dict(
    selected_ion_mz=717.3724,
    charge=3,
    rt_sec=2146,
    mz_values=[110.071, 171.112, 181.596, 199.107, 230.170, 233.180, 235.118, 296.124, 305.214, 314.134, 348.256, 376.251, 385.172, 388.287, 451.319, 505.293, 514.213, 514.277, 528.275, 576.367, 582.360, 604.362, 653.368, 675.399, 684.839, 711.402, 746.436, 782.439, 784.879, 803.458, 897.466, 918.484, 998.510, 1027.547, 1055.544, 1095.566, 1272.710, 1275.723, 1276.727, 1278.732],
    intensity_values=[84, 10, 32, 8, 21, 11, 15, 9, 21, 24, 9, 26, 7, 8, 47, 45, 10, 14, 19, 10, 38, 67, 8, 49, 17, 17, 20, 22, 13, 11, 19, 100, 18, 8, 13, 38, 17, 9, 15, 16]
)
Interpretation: (+304.21)-AEVAAGDHPTDAEMK(+304.21), probability 99%
Modified residues: a TMTpro tag on the N-terminus and a TMTpro tag on K15
Calculated mass: 2149.0971 Da
Mass error: -0.8 ppm
Source protein: Peptidyl-prolyl cis-trans isomerase FKBP4 (Fkbp4, P30416)
Residues: 427-441
Measured neutral mass: 2149.095 Da
Stretches of unproven order: none
Ions assigned:
918.484  b7
110.071  Imm-H
604.362  b3
675.399  b4
451.319  y1
505.293  b2
1095.566  y7
582.360  y2
376.251  b1
314.134  internal PTD
782.439  y4
305.214  tag ion
746.436  b5
528.275  b8²⁺
897.466  y5
998.510  y6
711.402  y3
684.839  b11²⁺
235.118  internal HP
784.879  b13²⁺
1055.544  b8
803.458  b6
514.213  internal PTDAE
576.367  a3
171.112  internal VA
296.124  internal PTD-H2O
348.256  a1
1027.547  a8
199.107  internal PT
385.172  internal PTDA

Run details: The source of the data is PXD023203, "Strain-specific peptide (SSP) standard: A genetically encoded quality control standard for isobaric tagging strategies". Species: Mus musculus. Conditions of this sample: material: liver; mixed channels: liver from 8 mouse strains (129S1/SvImJ, A/J, C57BL/6J, CAST/EiJ, NOD/ShiLtJ, NZO/HlLtJ, PWK/PhJ, WSB/EiJ). Enzyme used for proteolysis: trypsin. Spectra were recorded on Orbitrap Eclipse using HCD fragmentation.